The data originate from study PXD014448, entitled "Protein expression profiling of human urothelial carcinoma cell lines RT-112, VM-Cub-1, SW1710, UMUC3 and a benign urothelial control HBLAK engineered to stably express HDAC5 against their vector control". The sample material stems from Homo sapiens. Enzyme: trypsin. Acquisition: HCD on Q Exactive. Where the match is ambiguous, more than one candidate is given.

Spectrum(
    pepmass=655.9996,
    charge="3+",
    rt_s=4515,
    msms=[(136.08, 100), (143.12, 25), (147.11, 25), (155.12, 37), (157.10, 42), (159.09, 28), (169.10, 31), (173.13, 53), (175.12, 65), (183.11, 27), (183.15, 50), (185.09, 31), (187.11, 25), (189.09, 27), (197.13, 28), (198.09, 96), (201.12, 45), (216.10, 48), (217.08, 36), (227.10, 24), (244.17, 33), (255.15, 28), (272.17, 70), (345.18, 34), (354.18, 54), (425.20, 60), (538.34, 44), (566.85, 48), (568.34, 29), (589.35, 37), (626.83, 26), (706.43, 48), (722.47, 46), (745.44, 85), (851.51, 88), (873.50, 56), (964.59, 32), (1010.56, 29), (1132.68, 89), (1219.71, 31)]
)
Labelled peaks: 198.09 = b3-H2O, 1132.68 = y10, 851.51 = y7, 175.12 = y1, 566.85 = y10 2+, 216.10 = b3, 722.47 = y6, 538.34 = y4, 964.59 = y8, 1219.71 = y11
Potential peptides:
1. GSAADSEESPAIEAIHLLR | 0.90
PTMs: none | Chemical formula: C83H136N24O31 | Precursor mass error: -1.7 ppm | Intensity explained: 32% | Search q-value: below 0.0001 | Protein match: Delta-aminolevulinic acid dehydratase (ALAD, P13716) | Taxon: Homo sapiens | Precursor neutral mass: 1964.977 Da | Stretches of unproven order: G1-A3, A4-E8, P10-A11, A14-I15, H16-L18